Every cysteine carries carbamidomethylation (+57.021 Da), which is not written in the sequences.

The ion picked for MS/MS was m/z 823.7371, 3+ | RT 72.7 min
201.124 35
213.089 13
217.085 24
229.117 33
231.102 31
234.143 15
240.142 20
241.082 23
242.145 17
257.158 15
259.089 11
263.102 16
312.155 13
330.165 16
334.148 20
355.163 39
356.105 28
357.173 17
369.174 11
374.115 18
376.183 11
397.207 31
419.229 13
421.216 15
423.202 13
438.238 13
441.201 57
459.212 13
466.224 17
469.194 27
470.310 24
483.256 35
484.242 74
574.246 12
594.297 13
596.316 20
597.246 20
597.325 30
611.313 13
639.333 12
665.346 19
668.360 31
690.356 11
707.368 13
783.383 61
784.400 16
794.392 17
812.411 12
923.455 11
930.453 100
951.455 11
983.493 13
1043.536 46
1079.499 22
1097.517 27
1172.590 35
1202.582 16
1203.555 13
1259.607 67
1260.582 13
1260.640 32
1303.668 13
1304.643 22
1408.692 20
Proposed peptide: EEDIQKPEQISELFDAISYSK
Confidence: 0.99
Alternative assignments: none
Modified residues: none
Precursor error: -2.6 ppm
Matched intensity: 61%
Backbone bonds with an ion: 13 of 20
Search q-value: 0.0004
Neutral mass: 2468.189 Da
Residues the ladder does not order: I4-Q9, S20-K21
What each peak is: {"930.453": "y8", "484.242": "y4", "1259.607": "y11", "783.383": "y7", "1043.536": "y9", "355.163": "int. PEQ", "1172.590": "y10", "201.124": "int. IS", "483.256": "int. QKPE", "229.117": "int. DI", "397.207": "y3", "668.360": "y6", "597.325": "y5", "356.105": "b3-18", "469.194": "b4-18", "1097.517": "b9", "241.082": "b2-18", "1079.499": "b9-18", "597.246": "b5-18", "374.115": "b3", "357.173": "int. DIQ", "466.224": "y4-18", "263.102": "int. FD", "330.165": "int. ISE", "234.143": "y2", "257.158": "int. QK", "312.155": "int. ISE-18", "983.493": "y17-17^2", "376.183": "int. LFD", "259.089": "b2"}

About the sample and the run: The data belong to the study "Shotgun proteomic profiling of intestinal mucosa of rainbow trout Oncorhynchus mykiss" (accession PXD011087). The specimen is from Oncorhynchus mykiss. Recorded for this sample: material: posterior intestinal mucosa; treatment: Yersinia ruckeri biotype 2 (A7959-11) bath exposure; time: 3 days post exposure; extract: FASP tryptic digest. Protease used: trypsin. The instrument in this experiment was TripleTOF 5600.